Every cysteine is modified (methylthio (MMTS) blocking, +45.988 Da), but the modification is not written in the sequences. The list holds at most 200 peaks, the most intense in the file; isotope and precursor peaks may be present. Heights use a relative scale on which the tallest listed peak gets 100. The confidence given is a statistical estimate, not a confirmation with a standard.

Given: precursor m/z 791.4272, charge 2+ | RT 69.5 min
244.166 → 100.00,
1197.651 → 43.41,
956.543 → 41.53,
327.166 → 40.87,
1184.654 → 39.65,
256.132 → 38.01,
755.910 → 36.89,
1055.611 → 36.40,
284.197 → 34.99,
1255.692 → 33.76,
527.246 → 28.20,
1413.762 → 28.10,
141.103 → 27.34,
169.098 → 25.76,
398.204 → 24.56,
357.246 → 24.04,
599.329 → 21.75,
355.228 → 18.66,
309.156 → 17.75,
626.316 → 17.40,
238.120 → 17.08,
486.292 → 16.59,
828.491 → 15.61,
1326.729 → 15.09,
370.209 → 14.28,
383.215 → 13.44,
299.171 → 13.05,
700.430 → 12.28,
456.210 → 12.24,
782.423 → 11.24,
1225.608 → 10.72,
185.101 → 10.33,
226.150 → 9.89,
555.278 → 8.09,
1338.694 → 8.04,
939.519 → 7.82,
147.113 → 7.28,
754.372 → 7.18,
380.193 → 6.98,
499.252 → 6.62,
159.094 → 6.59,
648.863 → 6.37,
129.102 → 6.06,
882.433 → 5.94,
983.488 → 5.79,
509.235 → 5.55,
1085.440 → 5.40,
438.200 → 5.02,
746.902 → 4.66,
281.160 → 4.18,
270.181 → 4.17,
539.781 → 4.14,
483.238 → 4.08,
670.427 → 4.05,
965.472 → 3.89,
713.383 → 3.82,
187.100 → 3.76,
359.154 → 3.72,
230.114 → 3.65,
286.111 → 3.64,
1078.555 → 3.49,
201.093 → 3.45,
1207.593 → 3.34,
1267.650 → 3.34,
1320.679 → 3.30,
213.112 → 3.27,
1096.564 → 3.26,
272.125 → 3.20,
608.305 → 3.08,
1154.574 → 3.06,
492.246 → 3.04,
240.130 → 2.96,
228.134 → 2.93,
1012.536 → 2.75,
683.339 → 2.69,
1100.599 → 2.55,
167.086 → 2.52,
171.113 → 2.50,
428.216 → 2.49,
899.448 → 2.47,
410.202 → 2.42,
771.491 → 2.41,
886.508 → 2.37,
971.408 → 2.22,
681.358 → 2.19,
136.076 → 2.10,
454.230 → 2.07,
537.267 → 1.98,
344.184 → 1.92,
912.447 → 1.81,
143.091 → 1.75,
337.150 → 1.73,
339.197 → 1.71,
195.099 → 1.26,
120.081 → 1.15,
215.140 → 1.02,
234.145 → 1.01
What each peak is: 129.102 = y1-H2O; 141.103 = a2; 147.113 = y1; 169.098 = b2; 215.140 = TI internal; 228.134 = a3; 230.114 = QT internal; 238.120 = b3-H2O; 244.166 = y2; 256.132 = b3; 272.125 = AAE internal; 299.171 = a4; 309.156 = b4-H2O; 327.166 = b4; 344.184 = TIE internal; 359.154 = SAAE internal; 370.209 = a5; 380.193 = b5-H2O; 398.204 = b5; 428.216 = AEVQ internal; 456.210 = PSAAE internal; 486.292 = y4; 499.252 = a6; 509.235 = b6-H2O; 527.246 = b6; 555.278 = PSAAEV internal; 608.305 = b7-H2O; 626.316 = b7; 700.430 = y6; 746.902 = y14-H2O^2; 754.372 = b8; 755.910 = y14^2; 782.423 = parent-H2O^2; 828.491 = y7; 882.433 = b9; 939.519 = y8-NH3; 956.543 = y8; 965.472 = b10-H2O; 983.488 = b10; 1055.611 = y9; 1078.555 = b11-H2O; 1096.564 = b11; 1184.654 = y10; 1207.593 = b12-H2O; 1225.608 = b12; 1255.692 = y11; 1320.679 = b13-H2O; 1326.729 = y12; 1338.694 = b13; 1413.762 = y13
Candidate: APSAAEVQQTIELPK (prob. 0.99)
Modifications: none | Elemental formula: C69H116N18O24 | Share of listed intensity explained: 73% | Bonds covered: 14 of 14 | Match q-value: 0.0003 | Residues whose order the peaks leave open: none

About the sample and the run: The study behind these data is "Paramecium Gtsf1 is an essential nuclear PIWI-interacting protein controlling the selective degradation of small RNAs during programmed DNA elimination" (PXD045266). Taxon: Paramecium triaurelia. The sample: strain: 51; material: whole cells; time: about 1.5 h before onset of autogamy; extract: anti-FLAG immunoprecipitation. Proteins were cut into peptides with trypsin. The instrument in this experiment was LTQ Orbitrap Elite.